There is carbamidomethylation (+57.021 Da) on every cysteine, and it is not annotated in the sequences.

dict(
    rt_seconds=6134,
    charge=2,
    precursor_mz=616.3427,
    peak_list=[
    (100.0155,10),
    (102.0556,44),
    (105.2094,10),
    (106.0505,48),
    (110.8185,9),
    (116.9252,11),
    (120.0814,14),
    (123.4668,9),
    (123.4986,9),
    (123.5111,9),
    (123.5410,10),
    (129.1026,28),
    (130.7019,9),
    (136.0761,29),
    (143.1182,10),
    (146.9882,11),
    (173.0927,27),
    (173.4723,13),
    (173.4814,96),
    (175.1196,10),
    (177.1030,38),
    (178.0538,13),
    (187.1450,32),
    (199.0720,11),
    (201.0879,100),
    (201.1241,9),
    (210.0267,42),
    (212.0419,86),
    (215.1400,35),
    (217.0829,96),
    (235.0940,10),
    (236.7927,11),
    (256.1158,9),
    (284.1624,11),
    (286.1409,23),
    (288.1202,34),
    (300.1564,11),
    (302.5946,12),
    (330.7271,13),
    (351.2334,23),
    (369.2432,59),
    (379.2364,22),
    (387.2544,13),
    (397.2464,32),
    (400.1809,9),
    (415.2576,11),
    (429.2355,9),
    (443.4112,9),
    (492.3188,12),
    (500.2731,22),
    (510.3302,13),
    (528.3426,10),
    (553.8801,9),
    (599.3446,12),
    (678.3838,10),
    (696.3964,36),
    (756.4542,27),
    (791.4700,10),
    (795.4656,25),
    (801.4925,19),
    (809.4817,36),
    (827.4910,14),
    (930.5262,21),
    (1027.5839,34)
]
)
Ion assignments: 106.05 (y1 +S); 235.09 (y2 +E); 215.14 (b2 +LT); 415.26 (b4 +IS); 528.34 (b5 +L); 756.45 (b7 +LD); 827.49 (b8 +A); 217.08 (y2-H2O); 288.12 (y3-H2O); 397.25 (b4-H2O); 510.33 (b5-H2O); 809.48 (b8-H2O); 187.15 (a2); 286.14 (int. DAV); 300.16 (int. LDA); 429.24 (int. SLLD); 102.06 (imm. E)
Hits: {"LTISLLDAVAES": "99%"}
Modified residues: none | Elemental formula: C54H94N12O20 | Monoisotopic mass: 1230.6707 Da | Share of listed intensity explained: 32% | Backbone bonds with an ion: 7 of 11 | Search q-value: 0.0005 | From protein: CBS domain protein (DVU_1850, Q72AZ0) | Residues whose order the peaks leave open: L1-T2, I3-S4, L6-D7, V9-A10

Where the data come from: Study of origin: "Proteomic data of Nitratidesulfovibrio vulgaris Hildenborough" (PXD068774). Taxon: Nitratidesulfovibrio vulgaris str. Hildenborough. The sample: strain: Hildenborough DSM 644; material: whole cell pellet; treatment: no sulfamethoxazole; dose: 0 µM; medium: hydrogen, acetate, sulfate; time: day 31, late stationary phase; extract: tryptic digest of crude extract. The sample was digested using trypsin. Spectra were acquired by HCD fragmentation; the instrument was Orbitrap Fusion.